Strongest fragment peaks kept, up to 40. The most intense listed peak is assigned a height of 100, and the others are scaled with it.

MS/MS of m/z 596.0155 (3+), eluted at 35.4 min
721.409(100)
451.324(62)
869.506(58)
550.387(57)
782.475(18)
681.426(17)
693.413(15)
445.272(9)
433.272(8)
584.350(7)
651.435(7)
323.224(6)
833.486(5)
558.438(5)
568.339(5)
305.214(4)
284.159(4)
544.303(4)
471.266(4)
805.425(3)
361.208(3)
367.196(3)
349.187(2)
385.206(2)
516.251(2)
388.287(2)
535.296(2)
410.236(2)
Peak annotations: [(550.387, "y2+"), (681.426, "y3+"), (782.475, "y4+"), (869.506, "y5+"), (471.266, "b4+"), (584.350, "b5+"), (721.409, "b6+"), (361.208, "b6++"), (544.303, "b10-H2O++"), (693.413, "a6+"), (284.159, "int(PVS)"), (385.206, "int(PVST)"), (516.251, "int(PVSTM)"), (305.214, "cleaved tag")]
Proposed peptides: {"NLSRIHPVSTMVK(tmtpro)": "99%"}
Formula: C72[13C]7H137N21[15N]2O21S; Precursor error: -0.5 ppm; Explained intensity: 71%; Taxon: Homo sapiens; Order taken from the database: N1-R4, P7-V8, V12-K13

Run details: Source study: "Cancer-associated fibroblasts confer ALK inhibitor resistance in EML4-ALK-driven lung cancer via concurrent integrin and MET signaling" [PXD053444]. Sample organism: Homo sapiens. Experimental condition: run type: fraction series; extract: whole proteome (no phospho-enrichment); tmt channels: vehicle (DMSO) or ALK inhibitor (AL1), monoculture or coculture with fibroblasts, 4 replicates each; fraction: 17. Protease: trypsin. The mass spectrometer used for acquisition was Q Exactive.